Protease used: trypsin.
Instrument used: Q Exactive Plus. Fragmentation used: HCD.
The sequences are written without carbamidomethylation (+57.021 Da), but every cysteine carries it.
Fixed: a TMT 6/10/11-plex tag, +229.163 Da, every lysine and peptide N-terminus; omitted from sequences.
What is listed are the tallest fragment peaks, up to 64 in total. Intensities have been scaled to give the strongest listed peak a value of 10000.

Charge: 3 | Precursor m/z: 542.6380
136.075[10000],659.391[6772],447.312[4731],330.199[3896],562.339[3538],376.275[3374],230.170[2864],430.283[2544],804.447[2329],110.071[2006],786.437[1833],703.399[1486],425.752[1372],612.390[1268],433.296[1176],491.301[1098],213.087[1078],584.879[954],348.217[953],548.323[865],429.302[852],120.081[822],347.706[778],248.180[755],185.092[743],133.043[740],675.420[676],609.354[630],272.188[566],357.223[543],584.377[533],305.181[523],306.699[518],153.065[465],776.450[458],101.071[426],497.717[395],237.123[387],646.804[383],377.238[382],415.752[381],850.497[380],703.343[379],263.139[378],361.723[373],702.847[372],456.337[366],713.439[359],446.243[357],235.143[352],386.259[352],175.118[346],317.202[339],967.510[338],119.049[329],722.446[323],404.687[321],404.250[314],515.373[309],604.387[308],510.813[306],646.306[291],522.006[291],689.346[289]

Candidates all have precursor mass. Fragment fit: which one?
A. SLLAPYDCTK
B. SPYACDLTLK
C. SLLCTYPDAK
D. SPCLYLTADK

Candidate C.

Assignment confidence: 0.99
Peak annotations: 133.043 is Imm-C(cam); 136.075 is Imm-Y; 185.092 is internal PD-CO; 213.087 is internal PD; 230.170 is whole tag; 317.202 is b1+; 330.199 is y4++; 376.275 is y1+; 429.302 is y2-H2O+; 430.283 is b2+; 447.312 is y2+; 515.373 is a3+; 562.339 is y3+; 659.391 is y4+; 703.399 is b4+; 776.450 is a5+; 786.437 is b5-H2O+; 804.447 is b5+; 967.510 is b6+